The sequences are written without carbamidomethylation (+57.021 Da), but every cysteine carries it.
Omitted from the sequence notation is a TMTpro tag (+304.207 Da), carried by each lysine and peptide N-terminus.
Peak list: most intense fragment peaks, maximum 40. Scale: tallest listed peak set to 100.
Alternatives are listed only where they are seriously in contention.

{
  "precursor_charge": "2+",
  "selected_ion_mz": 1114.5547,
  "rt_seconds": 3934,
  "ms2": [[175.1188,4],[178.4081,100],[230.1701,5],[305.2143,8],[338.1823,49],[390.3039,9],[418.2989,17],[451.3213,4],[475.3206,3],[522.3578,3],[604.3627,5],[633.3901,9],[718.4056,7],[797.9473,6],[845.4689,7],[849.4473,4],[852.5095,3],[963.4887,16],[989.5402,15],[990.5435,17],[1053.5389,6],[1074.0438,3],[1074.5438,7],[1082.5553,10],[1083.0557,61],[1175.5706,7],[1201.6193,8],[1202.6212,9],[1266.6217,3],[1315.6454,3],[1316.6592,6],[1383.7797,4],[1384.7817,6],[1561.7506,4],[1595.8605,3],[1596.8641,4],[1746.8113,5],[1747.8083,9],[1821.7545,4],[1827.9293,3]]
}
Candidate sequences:
* IGENMNPDGM(+15.99)VALLDYR	0.99
Calculated monoisotopic mass: 2227.0938 Da
Share of listed intensity explained: 45%
Bond coverage: 9 of 16
Protein: Translationally-controlled tumor protein (TPT1, P13693)
Taxon: Homo sapiens
Cleavage: one end was not made by the enzyme
Residues whose order the peaks leave open: P7-D8, G9-D15
Ions assigned: y1 (175.1188), y2 (338.1823), y9 (1053.5389), b1 (418.2989), b2 (475.3206), b3 (604.3627), b4 (718.4056), b5 (849.4473), b6 (963.4887), b8 (1175.5706), y9-64 (989.5402), y11-64 (1201.6193), y16-64 (1746.8113), a1 (390.3039), p-64^2+ (1082.5553), tag ion (305.2143), y9-64 iso1 (990.5435), y11-64 iso1 (1202.6212), y16-64 iso1 (1747.8083)

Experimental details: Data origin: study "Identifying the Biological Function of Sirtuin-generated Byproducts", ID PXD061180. Source organism: Homo sapiens. The sample: strain: HCT116; material: cell lysate; extract: soluble fraction after 48-58 °C heat gradient; multiplexed treatments: water control, O-acetyl-ADP-ribose, ADP-ribose, nicotinamide, NAD, AMP (1 mM each). The protease used was trypsin. Run on Orbitrap Fusion Lumos, fragmented with HCD.